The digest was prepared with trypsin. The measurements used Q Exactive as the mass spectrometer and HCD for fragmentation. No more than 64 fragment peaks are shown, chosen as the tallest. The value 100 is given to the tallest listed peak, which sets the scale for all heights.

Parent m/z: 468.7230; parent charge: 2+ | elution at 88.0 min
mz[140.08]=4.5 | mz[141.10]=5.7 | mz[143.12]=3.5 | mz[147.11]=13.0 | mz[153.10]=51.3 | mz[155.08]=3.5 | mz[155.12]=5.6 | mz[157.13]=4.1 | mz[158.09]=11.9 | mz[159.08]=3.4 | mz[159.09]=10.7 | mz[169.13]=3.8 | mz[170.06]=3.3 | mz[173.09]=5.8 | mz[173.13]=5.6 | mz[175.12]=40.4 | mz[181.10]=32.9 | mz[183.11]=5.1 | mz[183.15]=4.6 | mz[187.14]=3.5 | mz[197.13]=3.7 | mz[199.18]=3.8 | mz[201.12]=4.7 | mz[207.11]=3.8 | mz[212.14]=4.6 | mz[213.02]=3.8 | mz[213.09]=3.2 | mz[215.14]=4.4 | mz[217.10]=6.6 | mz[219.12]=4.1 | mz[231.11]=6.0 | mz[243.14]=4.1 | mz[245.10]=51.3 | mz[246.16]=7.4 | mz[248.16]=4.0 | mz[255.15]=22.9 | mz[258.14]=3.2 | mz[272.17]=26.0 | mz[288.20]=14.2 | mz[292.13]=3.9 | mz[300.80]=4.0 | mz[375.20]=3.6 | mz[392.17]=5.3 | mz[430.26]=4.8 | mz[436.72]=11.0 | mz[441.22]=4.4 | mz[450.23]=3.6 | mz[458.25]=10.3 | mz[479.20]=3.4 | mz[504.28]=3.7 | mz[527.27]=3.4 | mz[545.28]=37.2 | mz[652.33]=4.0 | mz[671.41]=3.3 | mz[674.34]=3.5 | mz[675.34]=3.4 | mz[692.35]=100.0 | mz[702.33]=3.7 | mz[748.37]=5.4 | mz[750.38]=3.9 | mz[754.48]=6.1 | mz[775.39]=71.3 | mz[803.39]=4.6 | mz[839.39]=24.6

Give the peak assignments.
y_1 +R = 175.12, y_2 +P = 272.17, y_3 +W = 458.25, y_4 +S = 545.28, y_5 +F = 692.35, y_6 +M(ox) = 839.39, b_2 +PM(ox) = 245.10, b_3 +F = 392.17, b_4 +S = 479.20, y_1-NH3 = 158.09, y_2-NH3 = 255.15, y_3-NH3 = 441.22, y_4-H2O = 527.27, y_5-H2O = 674.34, y_6-CH4SO = 775.39, b_2-CH4SO = 181.10, a_2 = 217.10, p-CH4SO^2+ = 436.72, Imm-W = 159.09

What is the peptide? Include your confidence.
1) PM(ox)FSWPR (99%)

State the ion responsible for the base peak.
m/z 692.35 corresponds to y_5, i.e. the last 5 residues (FSWPR), charge 1+.

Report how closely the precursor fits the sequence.
A theoretical m/z of 468.7235 puts the error at -1.0 ppm.

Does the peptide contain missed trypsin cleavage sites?
No.

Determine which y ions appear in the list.
y1, y2, y3, y4, y5 and y6.